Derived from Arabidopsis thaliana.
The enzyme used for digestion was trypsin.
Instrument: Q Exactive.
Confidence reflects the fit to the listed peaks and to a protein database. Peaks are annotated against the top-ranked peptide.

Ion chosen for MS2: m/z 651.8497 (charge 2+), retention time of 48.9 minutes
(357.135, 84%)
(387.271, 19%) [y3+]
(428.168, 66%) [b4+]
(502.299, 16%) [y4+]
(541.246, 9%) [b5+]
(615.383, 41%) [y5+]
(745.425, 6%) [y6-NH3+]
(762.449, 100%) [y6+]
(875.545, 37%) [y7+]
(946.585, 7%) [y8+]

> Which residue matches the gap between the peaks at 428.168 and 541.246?
With a residue mass of 113.084, leucine or isoleucine (L/I) matches the gap of 113.078.

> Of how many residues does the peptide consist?
11 residues.

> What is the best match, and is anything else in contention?
[Gln->pyro-Glu]-QMNALFLDLVR
Conf.: high

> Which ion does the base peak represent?
At m/z 762.449: y6+, corresponding to the last 6 residues (FLDLVR), charge 1+.